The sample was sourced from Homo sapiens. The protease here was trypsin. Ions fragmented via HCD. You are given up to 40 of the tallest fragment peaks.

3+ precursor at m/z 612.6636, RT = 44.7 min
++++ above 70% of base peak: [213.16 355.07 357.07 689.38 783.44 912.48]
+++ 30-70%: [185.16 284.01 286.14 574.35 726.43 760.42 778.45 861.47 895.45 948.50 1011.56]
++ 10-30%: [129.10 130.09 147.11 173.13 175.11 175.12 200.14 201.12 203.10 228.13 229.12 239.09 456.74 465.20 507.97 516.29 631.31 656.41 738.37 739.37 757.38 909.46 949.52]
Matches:
#1 TTTVNIGSISTADGSALVK picked at isotope +1 (good)
Elemental formula: C77H135N21O30
Intensity explained: 33%
Cleavages seen: 7 of 18
Species: Homo sapiens
What each peak is: 129.10 (y1-H2O) | 130.09 (y1-NH3) | 147.11 (y1) | 175.11 (a2) | 203.10 (b2) | 286.14 (b3-H2O) | 574.35 (y6) | 689.38 (y7) | 757.38 (b8-NH3) | 760.42 (y8) | 861.47 (y9) | 948.50 (y10)